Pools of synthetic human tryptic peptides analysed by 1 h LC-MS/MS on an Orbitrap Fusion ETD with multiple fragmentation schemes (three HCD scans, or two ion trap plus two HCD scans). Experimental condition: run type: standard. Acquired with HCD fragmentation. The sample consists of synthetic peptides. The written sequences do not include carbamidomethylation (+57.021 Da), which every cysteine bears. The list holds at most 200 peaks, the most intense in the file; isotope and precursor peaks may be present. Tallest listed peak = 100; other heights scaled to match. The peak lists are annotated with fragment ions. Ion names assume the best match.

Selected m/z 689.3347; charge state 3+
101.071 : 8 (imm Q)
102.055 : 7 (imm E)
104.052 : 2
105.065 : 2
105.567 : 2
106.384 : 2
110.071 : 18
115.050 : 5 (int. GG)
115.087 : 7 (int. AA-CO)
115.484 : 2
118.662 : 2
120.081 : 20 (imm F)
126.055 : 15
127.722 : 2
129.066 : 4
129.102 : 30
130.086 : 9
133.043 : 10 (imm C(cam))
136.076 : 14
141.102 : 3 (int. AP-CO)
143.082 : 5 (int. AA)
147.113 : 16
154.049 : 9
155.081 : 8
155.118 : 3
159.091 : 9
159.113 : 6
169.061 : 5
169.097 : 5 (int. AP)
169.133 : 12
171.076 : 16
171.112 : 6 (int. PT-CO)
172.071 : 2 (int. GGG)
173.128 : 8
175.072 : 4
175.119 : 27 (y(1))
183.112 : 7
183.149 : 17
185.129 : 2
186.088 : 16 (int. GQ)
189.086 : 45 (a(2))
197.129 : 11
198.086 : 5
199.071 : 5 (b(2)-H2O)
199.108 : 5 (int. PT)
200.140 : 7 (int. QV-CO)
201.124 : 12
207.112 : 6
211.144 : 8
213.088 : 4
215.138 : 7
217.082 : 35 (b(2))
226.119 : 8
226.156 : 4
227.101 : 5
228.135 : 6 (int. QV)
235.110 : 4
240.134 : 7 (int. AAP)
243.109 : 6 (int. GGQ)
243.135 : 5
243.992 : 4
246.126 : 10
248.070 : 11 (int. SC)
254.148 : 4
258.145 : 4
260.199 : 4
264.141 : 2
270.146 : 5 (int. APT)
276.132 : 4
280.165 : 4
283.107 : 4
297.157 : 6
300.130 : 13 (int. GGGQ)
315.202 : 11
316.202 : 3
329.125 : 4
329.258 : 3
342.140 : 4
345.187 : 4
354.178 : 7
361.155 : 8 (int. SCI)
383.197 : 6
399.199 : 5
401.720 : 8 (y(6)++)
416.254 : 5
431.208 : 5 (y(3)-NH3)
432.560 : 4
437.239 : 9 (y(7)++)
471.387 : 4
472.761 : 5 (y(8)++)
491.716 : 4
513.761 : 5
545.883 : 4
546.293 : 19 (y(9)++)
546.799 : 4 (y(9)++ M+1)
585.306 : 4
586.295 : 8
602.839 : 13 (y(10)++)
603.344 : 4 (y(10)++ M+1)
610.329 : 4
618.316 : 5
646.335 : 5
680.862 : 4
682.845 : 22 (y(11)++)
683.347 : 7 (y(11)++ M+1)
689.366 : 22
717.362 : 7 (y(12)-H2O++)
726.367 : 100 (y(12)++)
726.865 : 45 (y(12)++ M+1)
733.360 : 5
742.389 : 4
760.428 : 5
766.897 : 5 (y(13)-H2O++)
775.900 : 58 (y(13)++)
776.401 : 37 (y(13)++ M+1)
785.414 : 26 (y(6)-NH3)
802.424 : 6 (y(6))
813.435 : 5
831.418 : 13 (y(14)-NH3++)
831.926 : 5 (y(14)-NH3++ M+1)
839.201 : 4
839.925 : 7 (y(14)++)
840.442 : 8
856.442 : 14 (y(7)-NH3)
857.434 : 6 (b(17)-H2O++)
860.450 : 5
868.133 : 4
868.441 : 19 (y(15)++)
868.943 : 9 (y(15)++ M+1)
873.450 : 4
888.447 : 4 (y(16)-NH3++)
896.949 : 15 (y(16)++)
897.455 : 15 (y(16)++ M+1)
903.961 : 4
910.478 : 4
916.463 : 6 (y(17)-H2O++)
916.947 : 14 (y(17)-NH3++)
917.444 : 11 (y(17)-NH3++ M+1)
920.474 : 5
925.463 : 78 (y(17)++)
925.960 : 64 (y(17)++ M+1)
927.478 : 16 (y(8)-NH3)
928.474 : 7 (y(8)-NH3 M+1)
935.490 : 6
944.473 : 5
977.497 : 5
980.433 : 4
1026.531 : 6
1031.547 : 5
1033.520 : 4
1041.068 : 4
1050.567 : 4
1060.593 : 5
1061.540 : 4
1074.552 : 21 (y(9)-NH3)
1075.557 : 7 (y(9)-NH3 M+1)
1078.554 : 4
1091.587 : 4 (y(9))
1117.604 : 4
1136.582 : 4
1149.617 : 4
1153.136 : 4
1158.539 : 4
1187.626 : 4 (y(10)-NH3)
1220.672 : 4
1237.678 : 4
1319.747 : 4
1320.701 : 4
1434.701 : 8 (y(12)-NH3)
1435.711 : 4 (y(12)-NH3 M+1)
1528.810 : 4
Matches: {"SEGGGQVSCIFAAPTRLCR": "99%"}
Bonds covered: 13 of 18; Order not shown by the fragments: S1-E2, P14-C18